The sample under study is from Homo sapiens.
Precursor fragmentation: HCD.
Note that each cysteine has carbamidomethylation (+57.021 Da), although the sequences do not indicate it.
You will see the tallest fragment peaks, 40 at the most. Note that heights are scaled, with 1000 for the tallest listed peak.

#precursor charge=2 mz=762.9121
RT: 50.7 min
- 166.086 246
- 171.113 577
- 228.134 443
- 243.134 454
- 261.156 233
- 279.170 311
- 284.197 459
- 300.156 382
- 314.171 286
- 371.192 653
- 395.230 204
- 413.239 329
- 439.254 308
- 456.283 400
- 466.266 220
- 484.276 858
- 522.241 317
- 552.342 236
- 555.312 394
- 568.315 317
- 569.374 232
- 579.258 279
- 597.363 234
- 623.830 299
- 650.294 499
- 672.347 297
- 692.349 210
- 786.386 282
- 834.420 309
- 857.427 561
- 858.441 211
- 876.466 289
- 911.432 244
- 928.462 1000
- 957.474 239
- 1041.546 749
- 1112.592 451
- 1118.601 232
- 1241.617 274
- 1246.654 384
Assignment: LGLEALAANHQQLF
Assignment confidence: 0.99
Molecular formula: C69H109N19O20 | Calculated monoisotopic mass: 1523.8096 Da | Protein's organism: Homo sapiens | Neutral mass: 1523.810 Da | Order not fixed by the main ion series: L1-G2, H10-Q11
Marked peaks:
- 166.086 246 = y1
- 171.113 577 = b2
- 228.134 443 = none
- 243.134 454 = int LE
- 261.156 233 = none
- 279.170 311 = y2
- 284.197 459 = b3
- 300.156 382 = int GLE
- 314.171 286 = int LEA
- 371.192 653 = int GLEA
- 395.230 204 = b4-H2O
- 413.239 329 = b4
- 439.254 308 = none
- 456.283 400 = a5
- 466.266 220 = b5-H2O
- 484.276 858 = b5
- 522.241 317 = none
- 552.342 236 = none
- 555.312 394 = none
- 568.315 317 = none
- 569.374 232 = none
- 579.258 279 = none
- 597.363 234 = b6
- 623.830 299 = b12²⁺
- 650.294 499 = none
- 672.347 297 = y5
- 692.349 210 = none
- 786.386 282 = y6
- 834.420 309 = none
- 857.427 561 = y7
- 858.441 211 = none
- 876.466 289 = none
- 911.432 244 = y8-NH3
- 928.462 1000 = y8
- 957.474 239 = none
- 1041.546 749 = y9
- 1112.592 451 = y10
- 1118.601 232 = b11
- 1241.617 274 = y11
- 1246.654 384 = b12